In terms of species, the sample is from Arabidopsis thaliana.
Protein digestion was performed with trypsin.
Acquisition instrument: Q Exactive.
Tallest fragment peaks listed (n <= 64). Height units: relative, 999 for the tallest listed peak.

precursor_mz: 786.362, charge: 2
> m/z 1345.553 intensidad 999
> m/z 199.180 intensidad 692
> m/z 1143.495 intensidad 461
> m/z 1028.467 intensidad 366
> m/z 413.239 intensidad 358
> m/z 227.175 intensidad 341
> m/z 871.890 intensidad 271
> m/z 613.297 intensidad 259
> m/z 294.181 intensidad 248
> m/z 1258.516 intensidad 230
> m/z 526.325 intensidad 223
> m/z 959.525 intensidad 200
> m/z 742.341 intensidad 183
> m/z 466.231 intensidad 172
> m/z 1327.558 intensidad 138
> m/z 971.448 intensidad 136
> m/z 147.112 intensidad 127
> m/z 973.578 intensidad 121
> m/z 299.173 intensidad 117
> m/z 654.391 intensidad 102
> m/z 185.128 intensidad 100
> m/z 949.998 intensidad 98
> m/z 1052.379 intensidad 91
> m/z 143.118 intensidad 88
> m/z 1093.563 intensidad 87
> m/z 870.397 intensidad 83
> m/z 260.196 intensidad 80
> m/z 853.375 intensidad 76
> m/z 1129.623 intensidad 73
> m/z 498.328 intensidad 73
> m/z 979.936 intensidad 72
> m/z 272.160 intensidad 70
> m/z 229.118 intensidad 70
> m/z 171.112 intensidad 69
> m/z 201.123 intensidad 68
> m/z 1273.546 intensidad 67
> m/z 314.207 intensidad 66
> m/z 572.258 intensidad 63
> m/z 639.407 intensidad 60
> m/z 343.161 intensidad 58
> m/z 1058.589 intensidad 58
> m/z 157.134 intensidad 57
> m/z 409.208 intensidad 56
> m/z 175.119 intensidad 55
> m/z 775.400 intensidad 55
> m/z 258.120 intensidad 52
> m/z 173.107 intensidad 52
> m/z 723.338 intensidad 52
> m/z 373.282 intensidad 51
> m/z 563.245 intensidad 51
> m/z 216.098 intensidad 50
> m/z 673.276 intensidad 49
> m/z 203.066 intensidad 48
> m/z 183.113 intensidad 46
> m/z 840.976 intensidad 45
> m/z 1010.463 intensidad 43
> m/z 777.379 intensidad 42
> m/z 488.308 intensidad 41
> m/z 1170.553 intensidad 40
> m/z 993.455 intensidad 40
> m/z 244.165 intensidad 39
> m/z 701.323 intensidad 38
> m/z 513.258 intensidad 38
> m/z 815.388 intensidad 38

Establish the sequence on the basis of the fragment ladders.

Precursor m/z 786.362 at 2+ works out to 1570.709 Da neutral mass.

In the y series, reading runs from the C-terminus and begins at water plus a proton (19.018):
y1 147.112: +128.094 = K
y2 294.181: +147.069 = F
y3 409.208: +115.027 = D
y4 466.231: +57.023 = G
y5 613.297: +147.066 = F
y6 742.341: +129.044 = E
y7 870.397: +128.056 = Q
y8 971.448: +101.051 = T
y9 1028.467: +57.019 = G
y10 1143.495: +115.028 = a gap consistent with D
y11 1258.516: +115.021 = D
y12 1345.553: +87.037 = S
Taking the last y ion from MH+ leaves 226.16 = a gap consistent with L/I + L/I

The b ladder begins at 1.007 (a proton) and is read from the N-terminus:
b2 227.175: +226.168 = a gap consistent with L/I + L/I
b3 314.207: +87.032 = S

What the steps support is <226.168>SD<115.028>GTQEFGDFK; they leave the rest open.

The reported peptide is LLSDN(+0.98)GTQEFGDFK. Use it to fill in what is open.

Gap 226.168 -> LL (226.168)
Gap 115.028 -> N(+0.98) (115.027)
Total: 1570.715 Da calculated, 1570.709 Da from the precursor.

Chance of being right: 0.99
Fragment ions: 147.112 y1; 183.113 int. LS-H2O; 199.180 a2; 201.123 int. LS; 203.066 int. SD; 227.175 b2; 294.181 y2; 314.207 b3; 409.208 y3; 466.231 y4; 563.245 y10-H2O^2; 613.297 y5; 673.276 y12^2; 742.341 y6; 853.375 y7-NH3; 870.397 y7; 971.448 y8; 1010.463 y9-H2O; 1028.467 y9; 1143.495 y10; 1258.516 y11; 1345.553 y12